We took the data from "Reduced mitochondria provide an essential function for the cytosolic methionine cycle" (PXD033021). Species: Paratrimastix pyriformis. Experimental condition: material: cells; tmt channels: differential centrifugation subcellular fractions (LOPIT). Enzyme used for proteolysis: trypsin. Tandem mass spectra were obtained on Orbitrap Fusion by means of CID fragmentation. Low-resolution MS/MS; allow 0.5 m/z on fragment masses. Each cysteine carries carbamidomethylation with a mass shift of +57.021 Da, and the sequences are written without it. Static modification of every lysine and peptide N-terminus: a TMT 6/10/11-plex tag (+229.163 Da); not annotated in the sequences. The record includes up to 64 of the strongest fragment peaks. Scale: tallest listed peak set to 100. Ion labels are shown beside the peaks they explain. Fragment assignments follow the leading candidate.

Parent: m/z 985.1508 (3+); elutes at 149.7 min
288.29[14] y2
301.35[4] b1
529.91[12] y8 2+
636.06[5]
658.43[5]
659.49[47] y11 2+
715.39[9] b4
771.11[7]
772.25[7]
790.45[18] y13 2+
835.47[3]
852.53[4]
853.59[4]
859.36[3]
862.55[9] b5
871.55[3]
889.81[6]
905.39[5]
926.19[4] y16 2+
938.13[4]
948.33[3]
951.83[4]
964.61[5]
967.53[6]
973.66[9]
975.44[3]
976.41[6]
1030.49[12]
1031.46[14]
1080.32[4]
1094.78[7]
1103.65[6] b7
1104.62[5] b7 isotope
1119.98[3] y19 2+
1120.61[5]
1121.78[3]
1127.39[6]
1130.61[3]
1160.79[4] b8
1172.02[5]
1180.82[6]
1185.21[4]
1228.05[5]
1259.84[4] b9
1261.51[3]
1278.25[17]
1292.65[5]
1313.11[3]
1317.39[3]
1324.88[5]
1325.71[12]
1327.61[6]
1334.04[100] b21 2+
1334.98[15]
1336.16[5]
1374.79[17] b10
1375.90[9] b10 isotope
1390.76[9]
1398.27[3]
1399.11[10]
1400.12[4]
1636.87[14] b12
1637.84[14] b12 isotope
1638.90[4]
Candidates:
* AVWEFIQGVDFDGSDICERPDLR [0.99]
Modified residues: only the fixed ones | Chemical formula: C128[13C]4H198N33[15N]O41S | Theoretical neutral mass: 2952.4279 Da | Mass error: +0.9 ppm | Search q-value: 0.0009 | Source protein: Alpha-galactosidase (PAPYR_53, A0ABQ8V192) | Precursor neutral mass: 2952.431 Da | Peptide ends: one end was not made by the enzyme | Order not fixed by the main ion series: V2-E4, I6-Q7, F11-D12, G13-D15, I16-D21, L22-R23